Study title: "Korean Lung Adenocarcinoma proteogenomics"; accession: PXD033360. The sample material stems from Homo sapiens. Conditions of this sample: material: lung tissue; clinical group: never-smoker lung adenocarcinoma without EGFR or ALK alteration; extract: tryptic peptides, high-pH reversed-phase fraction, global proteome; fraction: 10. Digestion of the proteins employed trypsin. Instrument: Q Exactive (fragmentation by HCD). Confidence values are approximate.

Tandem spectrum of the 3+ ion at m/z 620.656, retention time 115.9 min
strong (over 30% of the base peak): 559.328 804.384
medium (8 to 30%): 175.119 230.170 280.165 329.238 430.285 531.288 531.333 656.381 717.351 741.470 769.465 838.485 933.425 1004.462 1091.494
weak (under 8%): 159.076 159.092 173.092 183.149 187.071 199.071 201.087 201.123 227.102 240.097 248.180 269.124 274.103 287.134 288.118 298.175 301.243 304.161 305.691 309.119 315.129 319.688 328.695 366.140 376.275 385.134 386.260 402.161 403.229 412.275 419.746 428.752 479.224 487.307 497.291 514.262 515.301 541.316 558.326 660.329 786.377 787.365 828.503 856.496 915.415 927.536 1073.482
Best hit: (+229.16)-VTEPISAESGEQVER
Posterior probability: 0.99
Mods: a TMT 6/10/11-plex tag on the N-terminus
Theoretical neutral mass: 1858.9475 Da
Intensity explained: 86%
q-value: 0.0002
Protein: Apolipoprotein L1 (APOL1, O14791)
Residues: 306-320
Taxon: Homo sapiens
Neutral mass: 1858.946 Da
Residues whose order the peaks leave open: none
Annotated peaks: int(SA) 159.076; int(AE-CO) 173.092; y1 175.119; int(GE) 187.071; int(AE) 201.087; int(IS) 201.123; int(EP) 227.102; whole tag 230.170; int(ESG) 274.103; int(PIS-H2O) 280.165; y2-NH3 287.134; int(SAE) 288.118; int(PIS) 298.175; a1 301.243; y2 304.161; int(GEQ) 315.129; b1 329.238; int(SGEQ) 402.161; y3 403.229; b2-H2O 412.275; b2 430.285; y4-NH3 514.262; y4 531.288; a3 531.333; b3-H2O 541.316; b3 559.328; b4 656.381; y5 660.329; y6 717.351; a5 741.470; b5 769.465; y7-H2O 786.377; y7 804.384; a6 828.503; b6-H2O 838.485; b6 856.496; y8-H2O 915.415; b7 927.536; y8 933.425; y9 1004.462; y10-H2O 1073.482; y10 1091.494